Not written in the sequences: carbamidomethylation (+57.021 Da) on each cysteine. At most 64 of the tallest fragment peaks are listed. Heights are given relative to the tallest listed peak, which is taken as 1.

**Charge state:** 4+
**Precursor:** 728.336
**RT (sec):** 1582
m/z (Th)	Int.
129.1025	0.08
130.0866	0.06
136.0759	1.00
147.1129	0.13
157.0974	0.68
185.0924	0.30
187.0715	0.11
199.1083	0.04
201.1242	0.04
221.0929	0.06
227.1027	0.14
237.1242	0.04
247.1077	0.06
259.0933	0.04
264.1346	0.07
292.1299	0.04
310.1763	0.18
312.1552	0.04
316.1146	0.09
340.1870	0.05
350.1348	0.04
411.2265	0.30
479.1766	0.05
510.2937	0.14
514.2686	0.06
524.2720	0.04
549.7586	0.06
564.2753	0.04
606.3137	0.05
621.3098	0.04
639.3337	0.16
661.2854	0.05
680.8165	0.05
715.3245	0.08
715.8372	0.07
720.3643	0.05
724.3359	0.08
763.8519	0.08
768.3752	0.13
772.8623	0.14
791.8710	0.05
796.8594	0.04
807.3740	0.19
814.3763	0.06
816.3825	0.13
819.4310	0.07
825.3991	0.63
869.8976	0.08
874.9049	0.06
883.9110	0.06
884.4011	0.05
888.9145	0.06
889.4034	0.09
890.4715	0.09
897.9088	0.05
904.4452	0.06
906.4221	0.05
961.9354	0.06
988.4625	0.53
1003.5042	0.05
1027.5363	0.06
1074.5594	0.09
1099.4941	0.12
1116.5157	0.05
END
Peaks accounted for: 147.1129 is y1; 310.1763 is y2; 411.2265 is y3; 510.2937 is y4; 639.3337 is y5; 768.3752 is y6; 825.3991 is y7; 988.4625 is y8; 1116.5157 is y9; 185.0924 is b2; 524.2720 is b5; 904.4452 is b9; 1074.5594 is b11; 606.3137 is b12++; 772.8623 is b15++; 816.3825 is b16++; 897.9088 is b17++; 961.9354 is b18++; 129.1025 is y1-H2O; 130.0866 is y1-NH3; 1099.4941 is y9-NH3; 549.7586 is y9-H2O++; 264.1346 is b3-H2O; 763.8519 is b15-H2O++; 888.9145 is b17-H2O++; 157.0974 is a2; 187.0715 is GE internal; 199.1083 is PE-CO internal; 201.1242 is IS internal; 221.0929 is YG internal; 227.1027 is PE internal; 259.0933 is EE internal; 292.1299 is YQ internal; 316.1146 is GEE internal; 340.1870 is PEI internal; 350.1348 is YGE internal; 479.1766 is YGEE internal; 564.2753 is PEISH internal; 136.0759 is imm(Y)
Matches:
#1 SPPEISHGVVAHMSDSYQYGEEVTYK	confident, 99%
PTMs: none; Formula: C128H188N32O44S; From protein: Complement factor H (CFH, P08603); Position in protein: 933-958; Taxon: Homo sapiens; Neutral mass: 2909.315 Da; Order not shown by the fragments: S1-P2, P3-I5, S6-V9, V10-A11, M13-D15

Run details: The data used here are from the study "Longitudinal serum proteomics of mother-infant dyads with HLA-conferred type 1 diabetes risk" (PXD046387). Taxonomy: Homo sapiens. Conditions of this sample: material: serum; clinical group: HLA-conferred type 1 diabetes risk. Proteolysis: trypsin. Data were collected with HCD fragmentation on Q Exactive HF.